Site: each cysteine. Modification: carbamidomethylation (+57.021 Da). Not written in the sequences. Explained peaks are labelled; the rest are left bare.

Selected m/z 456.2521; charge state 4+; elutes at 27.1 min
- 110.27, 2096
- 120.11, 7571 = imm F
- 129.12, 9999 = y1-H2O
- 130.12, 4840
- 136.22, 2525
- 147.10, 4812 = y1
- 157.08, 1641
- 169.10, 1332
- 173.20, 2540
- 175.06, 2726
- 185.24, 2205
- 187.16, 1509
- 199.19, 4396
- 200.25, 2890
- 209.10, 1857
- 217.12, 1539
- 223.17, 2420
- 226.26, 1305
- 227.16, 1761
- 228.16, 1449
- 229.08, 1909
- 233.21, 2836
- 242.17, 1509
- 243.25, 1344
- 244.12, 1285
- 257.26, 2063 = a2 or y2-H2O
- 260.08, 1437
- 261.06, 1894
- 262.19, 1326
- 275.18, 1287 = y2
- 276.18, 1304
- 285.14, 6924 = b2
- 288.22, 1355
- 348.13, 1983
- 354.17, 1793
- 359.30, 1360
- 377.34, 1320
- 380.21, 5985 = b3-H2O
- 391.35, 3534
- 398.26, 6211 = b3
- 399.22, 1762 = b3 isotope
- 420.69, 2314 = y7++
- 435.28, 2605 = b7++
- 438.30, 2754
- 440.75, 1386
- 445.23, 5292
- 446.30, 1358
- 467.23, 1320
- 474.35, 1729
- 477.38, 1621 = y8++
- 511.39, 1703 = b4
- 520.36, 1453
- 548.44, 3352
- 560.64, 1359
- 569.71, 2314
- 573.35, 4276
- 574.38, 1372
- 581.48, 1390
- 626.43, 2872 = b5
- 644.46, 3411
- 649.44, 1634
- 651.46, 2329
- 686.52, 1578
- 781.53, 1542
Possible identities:
1) HFILDENLSHEIVKK, firm, 99%
Modified residues: none; Formula: C83H132N22O24; Share of listed intensity explained: 35%; Backbone bonds with an ion: 8 of 14; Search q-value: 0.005; Protein match: Cytochrome bo(3) ubiquinol oxidase subunit 2 (cyoA, P57544); Order taken from the database: H1-F2, E6-N7, S9-V13

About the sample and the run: The sample is from Buchnera aphidicola str. APS (Acyrthosiphon pisum). Tests a procedure to isolate flagellum basal body complexes from the membrane of the aphid endosymbiont Buchnera aphidicola. Samples were taken at five successive purification steps (lysate, pH 10, first spin, third spin, final pellet) and analysed by proteomics to follow the enrichment of flagellum-related proteins. Peptides were generated by digestion with trypsin. The mass spectrometer used for acquisition was Orbitrap Fusion. The fragment scans are low resolution (about ±0.5 m/z).